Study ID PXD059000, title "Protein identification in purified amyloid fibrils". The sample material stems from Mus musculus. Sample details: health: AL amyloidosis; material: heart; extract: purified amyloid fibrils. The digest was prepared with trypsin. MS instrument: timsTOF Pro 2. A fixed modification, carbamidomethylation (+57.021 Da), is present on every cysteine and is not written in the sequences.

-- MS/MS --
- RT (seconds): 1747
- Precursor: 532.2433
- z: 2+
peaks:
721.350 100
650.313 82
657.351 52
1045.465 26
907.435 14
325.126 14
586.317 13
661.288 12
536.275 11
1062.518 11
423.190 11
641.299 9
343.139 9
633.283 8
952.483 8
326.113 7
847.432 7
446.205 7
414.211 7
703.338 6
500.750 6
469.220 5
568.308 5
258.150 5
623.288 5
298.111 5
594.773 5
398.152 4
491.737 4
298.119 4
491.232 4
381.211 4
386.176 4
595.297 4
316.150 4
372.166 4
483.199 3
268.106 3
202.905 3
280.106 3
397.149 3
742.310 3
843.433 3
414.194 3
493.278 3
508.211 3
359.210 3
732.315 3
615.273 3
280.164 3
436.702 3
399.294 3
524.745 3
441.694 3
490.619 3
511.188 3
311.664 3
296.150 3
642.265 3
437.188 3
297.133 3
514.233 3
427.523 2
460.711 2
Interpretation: [Formyl]-QWANLM[Oxidation]EK (80%)
Measured neutral mass: 1062.472 Da
What each peak is: 258.15 is y2-H2O, 325.13 is b2-H2O, 326.11 is b2-NH3, 343.14 is b2, 372.17 is int. WAN, 386.18 is a3, 397.15 is b3-NH3, 423.19 is y3, 446.21 is int. ANLM[Oxidation], 511.19 is b4-NH3, 536.28 is y4, 586.32 is y5-CH4SO, 623.29 is b5-H2O, 633.28 is y5-NH3, 641.30 is b5, 650.31 is y5, 657.35 is y6-CH4SO, 703.34 is y6-H2O, 721.35 is y6, 843.43 is y7-CH4SO, 907.44 is y7